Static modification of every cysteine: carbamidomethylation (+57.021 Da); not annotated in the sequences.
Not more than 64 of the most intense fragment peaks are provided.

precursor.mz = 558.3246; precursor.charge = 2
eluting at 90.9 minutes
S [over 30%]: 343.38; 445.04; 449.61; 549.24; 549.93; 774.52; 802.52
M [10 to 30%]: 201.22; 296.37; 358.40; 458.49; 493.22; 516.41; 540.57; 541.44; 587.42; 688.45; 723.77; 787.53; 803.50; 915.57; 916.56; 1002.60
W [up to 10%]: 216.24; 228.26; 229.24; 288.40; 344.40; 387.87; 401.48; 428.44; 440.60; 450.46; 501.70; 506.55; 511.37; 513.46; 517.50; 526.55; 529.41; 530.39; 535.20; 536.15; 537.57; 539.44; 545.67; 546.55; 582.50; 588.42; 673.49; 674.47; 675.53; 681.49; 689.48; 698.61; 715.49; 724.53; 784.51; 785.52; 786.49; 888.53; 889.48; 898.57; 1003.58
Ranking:
* ISINTADILR	99%
Modified residues: none
Precursor error: +0.0 ppm
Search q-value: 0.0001
Observed mass: 1114.635 Da
Order taken from the database: L9-R10
Fragment annotation: b(2) (201.22), y(2) (288.40), b(3)-H2O (296.37), y(3) (401.48), b(4) (428.44), y(8)++ (458.49), b(5)-H2O (511.37), y(4) (516.41), y(4) iso1 (517.50), b(5) (529.41), prec-H2O++ (549.24), y(5) (587.42), y(5) iso1 (588.42), y(6) (688.45), y(6) iso1 (689.48), b(7) (715.49), y(7)-H2O (784.51), y(7)-NH3 (785.52), y(7)-NH3 iso1 (786.49), y(7) (802.52), y(7) iso1 (803.50), y(8)-NH3 (898.57), y(8) (915.57), y(8) iso1 (916.56), y(9) (1002.60), y(9) iso1 (1003.58)

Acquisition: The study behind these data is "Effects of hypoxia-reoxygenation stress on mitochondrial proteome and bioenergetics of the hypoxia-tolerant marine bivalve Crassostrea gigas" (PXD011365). The sample was taken from Magallana gigas. Recorded for this sample: material: gill mitochondria; extract: phosphoprotein-enriched mitochondrial proteins. The proteins underwent trypsin digestion. Tandem mass spectra were obtained by CID. MS2 resolution: low (0.5 m/z tolerance).